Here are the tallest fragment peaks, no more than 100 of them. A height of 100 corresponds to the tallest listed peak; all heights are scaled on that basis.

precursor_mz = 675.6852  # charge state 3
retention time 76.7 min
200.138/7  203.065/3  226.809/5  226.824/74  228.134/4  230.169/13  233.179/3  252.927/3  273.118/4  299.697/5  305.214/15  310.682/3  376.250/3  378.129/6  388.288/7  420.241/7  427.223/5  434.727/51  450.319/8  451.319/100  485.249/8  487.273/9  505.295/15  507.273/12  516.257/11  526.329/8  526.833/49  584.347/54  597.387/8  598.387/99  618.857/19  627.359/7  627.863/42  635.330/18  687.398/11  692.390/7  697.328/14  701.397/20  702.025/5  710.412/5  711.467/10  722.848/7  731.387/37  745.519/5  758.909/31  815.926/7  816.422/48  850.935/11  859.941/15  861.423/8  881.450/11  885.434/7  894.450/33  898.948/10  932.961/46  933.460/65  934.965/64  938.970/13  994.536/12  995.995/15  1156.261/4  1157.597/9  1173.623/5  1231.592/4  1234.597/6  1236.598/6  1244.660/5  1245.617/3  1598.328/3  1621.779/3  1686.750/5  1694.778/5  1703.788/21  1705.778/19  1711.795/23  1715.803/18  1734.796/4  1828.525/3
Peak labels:
485.249  y3 +FYR
697.328  y5 +PD
881.450  y7 +AL
994.536  y8 +L
1157.597  y9 +Y
376.250  b1 +[TMTpro]-A
505.295  b2 +E
731.387  b4 +PE
434.727  b5++ +H
516.257  b6++ +Y
305.214  cleaved tag
Likeliest peptide: [TMTpro]-AEPEHYLALPDFYR (confident, 99%)
Modifications: a TMTpro tag on the N-terminus; Monoisotopic mass: 2024.0328 Da; Precursor mass error: +0.5 ppm; Intensity explained: 14%; Bond coverage: 8 of 13; Observed mass: 2024.034 Da; Stretches of unproven order: P3-E4, A8-L9, P10-D11, F12-R14

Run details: Proteins were proteolysed with trypsin. Instrument: Orbitrap Fusion Lumos.